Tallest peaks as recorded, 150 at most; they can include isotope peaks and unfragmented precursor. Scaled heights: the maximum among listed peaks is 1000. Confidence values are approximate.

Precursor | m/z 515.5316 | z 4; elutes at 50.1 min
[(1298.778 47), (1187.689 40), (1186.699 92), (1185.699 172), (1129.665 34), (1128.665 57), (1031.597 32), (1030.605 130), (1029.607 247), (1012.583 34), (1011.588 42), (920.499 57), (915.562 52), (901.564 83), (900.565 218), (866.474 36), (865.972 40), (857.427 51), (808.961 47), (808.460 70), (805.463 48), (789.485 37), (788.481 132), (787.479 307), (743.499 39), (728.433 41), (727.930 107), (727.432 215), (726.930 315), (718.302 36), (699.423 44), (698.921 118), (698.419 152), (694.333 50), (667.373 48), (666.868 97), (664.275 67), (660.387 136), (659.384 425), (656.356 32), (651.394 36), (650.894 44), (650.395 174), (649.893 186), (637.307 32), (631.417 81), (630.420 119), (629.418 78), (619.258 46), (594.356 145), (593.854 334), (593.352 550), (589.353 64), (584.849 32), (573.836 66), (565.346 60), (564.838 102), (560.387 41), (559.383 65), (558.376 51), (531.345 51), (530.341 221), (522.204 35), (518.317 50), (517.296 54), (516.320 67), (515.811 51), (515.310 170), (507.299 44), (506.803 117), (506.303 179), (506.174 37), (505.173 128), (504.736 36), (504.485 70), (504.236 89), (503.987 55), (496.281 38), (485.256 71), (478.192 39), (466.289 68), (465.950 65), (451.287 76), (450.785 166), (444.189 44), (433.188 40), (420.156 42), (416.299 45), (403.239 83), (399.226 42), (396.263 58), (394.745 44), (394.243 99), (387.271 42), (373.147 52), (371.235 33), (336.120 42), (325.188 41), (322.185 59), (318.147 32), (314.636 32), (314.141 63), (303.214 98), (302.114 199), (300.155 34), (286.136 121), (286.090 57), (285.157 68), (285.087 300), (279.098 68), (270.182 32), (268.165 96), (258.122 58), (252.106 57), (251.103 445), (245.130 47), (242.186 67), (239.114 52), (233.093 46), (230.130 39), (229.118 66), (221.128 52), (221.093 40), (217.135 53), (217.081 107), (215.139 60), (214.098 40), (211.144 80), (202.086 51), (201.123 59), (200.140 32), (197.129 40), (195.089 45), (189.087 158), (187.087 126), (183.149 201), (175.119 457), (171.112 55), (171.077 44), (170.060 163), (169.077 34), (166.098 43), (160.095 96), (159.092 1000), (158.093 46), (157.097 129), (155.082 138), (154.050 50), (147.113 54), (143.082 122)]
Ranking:
  AAWDYGPLGVELKENIKR (very strong)
PTMs: none
Elemental formula: C94H147N25O27
Error: +3.6 ppm
Cleavages seen: 16 of 17
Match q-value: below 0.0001
Observed mass: 2058.097 Da
Assignments: y1 (175.119); y2 (303.214); y3 (416.299); y4 (530.341); y5 (659.384); y6 (787.479); y6^2 (394.243); y7 (900.565); y7^2 (450.785); y8 (1029.607); y9 (1128.665); y9^2 (564.838); y10 (1185.699); y10^2 (593.352); y11 (1298.778); y11^2 (649.893); y12^2 (698.419); y12^3 (465.950); y13^2 (726.930); y14^2 (808.460); y15^2 (865.972); b2 (143.082); b4 (444.189); b6 (664.275); y1-NH3 (158.093); y3-NH3^2 (200.140); y8-H2O (1011.588); y8-H2O^2 (506.303); internal GP (155.082); internal GV (157.097); internal LG (171.112); internal PL-CO (183.149); internal VE-CO (201.123); internal PL (211.144); internal YG (221.093); internal VE (229.118); internal AW-CO (230.130); internal LK (242.186); internal DY-CO (251.103); internal AW (258.122); internal GPL (268.165); internal LGV (270.182); internal DY (279.098); internal WD (302.114); internal YGP (318.147); internal GPLG (325.188); internal DYG (336.120); internal LGVE (399.226); internal PLGVE (496.281); imm. W (159.092); imm. W M+1 (160.095); internal DY-CO M+1 (252.106); y6^2 M+1 (394.745); y7^2 M+1 (451.287); y12^3 M+1 (466.289); y8-H2O^2 M+1 (506.803); y4 M+1 (531.345); y10^2 M+1 (593.854); y10^2 M+2 (594.356); y11^2 M+1 (650.395); y11^2 M+2 (650.894); y11^2 M+3 (651.394); y5 M+1 (660.387); y12^2 M+1 (698.921); y12^2 M+2 (699.423); y13^2 M+1 (727.432); y13^2 M+2 (727.930); y13^2 M+3 (728.433); y6 M+1 (788.481); y6 M+2 (789.485); y14^2 M+1 (808.961); y15^2 M+1 (866.474); y7 M+1 (901.564); y8-H2O M+1 (1012.583); y8 M+1 (1030.605); y9 M+1 (1129.665); y10 M+1 (1186.699)

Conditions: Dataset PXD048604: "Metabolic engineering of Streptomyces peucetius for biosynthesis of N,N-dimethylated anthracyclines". The biological material was derived from Streptomyces peucetius subsp. caesius. The peptides result from digestion with trypsin. The measurements used Q Exactive HF as the mass spectrometer and HCD for fragmentation.